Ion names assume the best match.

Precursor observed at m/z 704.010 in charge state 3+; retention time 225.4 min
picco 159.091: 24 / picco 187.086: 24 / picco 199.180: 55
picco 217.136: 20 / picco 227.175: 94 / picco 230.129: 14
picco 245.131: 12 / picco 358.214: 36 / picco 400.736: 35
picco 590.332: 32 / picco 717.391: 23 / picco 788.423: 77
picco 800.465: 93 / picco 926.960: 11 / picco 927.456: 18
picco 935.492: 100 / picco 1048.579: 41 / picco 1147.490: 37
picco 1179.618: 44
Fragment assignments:
y5	590.332
y7	800.465
y7++	400.736
y17++	926.960
b11	1147.490
a2	230.129
imm(W)	159.091
y17++ M+1	927.456
Top hit: AWGFFHGESGAYPLSGWLK
Confidence: 60%
Observed mass: 2109.008 Da
Apparently also in the isolation window: LLMLFAQDVLSR [z=2] - b2 227.175, b3 358.214, y6 717.391, y7 788.423, y8 935.492, y9 1048.579, y10 1179.618

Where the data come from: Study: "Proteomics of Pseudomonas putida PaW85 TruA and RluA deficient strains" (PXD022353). Organism of origin: Pseudomonas putida KT2440. Experimental condition: strain: PaW85 (KT2440 isogenic); material: whole cells; genotype: wild type; medium: M9 glucose + casamino acids; time: mid-log phase. The digest was prepared with trypsin. Instrument of acquisition: LTQ Orbitrap XL.